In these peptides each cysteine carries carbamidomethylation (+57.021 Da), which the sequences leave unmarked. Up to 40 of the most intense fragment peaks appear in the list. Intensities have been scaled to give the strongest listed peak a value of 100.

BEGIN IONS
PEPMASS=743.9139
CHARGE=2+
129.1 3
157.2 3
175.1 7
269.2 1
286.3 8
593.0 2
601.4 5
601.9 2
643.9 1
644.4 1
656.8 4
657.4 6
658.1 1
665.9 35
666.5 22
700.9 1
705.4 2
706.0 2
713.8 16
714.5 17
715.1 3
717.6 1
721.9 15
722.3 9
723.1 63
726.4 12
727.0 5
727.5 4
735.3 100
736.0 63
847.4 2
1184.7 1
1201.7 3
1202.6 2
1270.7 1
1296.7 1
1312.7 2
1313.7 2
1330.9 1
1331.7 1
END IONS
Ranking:
* REPTRQVFAVQR: high
Modified residues: none | Elemental formula: C64H107N23O18 | Precursor error: -2.1 ppm | Bond coverage: 4 of 11 | Species: Homo sapiens | Measured neutral mass: 1485.813 Da
Peak labels: 175.1 y1; 847.4 y7; 1201.7 y10; 601.4 y10 2+; 665.9 y11 2+; 157.2 y1-H2O; 269.2 b2-NH3; 129.1 a1; 735.3 prec-H2O 2+; 1202.6 y10 M+1

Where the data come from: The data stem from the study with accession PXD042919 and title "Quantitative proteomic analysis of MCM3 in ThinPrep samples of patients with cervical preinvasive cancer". The material is from Homo sapiens. The sample: material: cervical cytology cells (ThinPrep liquid-based sample); method: Orbitrap Fusion Lumos, DDA. Proteolysis was carried out with trypsin. Fragment tolerance: 0.5 m/z.